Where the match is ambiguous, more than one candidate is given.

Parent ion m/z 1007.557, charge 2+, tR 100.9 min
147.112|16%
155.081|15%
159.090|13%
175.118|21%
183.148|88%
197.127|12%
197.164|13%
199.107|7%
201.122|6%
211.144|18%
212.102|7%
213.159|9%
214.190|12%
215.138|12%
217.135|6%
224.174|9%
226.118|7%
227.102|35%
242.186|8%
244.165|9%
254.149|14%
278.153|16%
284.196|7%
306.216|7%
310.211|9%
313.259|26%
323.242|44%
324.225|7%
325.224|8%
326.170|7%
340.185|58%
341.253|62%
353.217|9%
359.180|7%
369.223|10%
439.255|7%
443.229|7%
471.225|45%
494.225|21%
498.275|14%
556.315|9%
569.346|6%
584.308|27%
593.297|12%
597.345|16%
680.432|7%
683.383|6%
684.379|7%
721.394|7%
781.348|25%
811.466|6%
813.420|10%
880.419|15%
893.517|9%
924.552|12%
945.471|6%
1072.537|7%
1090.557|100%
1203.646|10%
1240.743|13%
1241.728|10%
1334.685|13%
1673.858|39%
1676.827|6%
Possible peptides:
1) KIVPEIMIPLVGMVSEMK - 0.99
Bonds covered: 11 of 17 | Source protein: Pyruvate, phosphate dikinase (ppdK, A0A0K2GF53) | Protein positions: 723-740 | Measured neutral mass: 2013.099 Da
Identified fragments: 147.112 is y1 | 183.148 is int IP-CO | 197.127 is int VP | 199.107 is int PE-CO | 211.144 is int IP | 213.159 is int IV | 214.190 is a2 | 224.174 is b2-H2O | 227.102 is int PE | 242.186 is b2 | 278.153 is y2 | 310.211 is int IVP | 313.259 is a3 | 323.242 is b3-H2O | 324.225 is b3-NH3 | 326.170 is int VPE | 340.185 is int PEI | 341.253 is b3 | 439.255 is int IVPE | 471.225 is int PEIM | 494.225 is y4 | 498.275 is int PLVGM | 584.308 is int PEIMI | 593.297 is y5 | 680.432 is b6 | 781.348 is y7 | 811.466 is b7 | 880.419 is y8 | 924.552 is b8 | 1072.537 is y10-H2O | 1090.557 is y10 | 1203.646 is y11 | 1334.685 is y12 | 1673.858 is y15

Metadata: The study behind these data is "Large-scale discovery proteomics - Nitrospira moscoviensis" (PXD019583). The specimen is from Nitrospira moscoviensis. Experimental condition: run type: fraction series; strain: M-1; genome: NZ_CP011801.1; material: cells; medium: NOB mineral salts medium with nitrite; setting: membrane bioreactor, steady state; extract: soluble protein fraction, high pH reversed-phase fractionated; fraction: high pH fraction 8. Digest: trypsin. Data acquired on Q Exactive.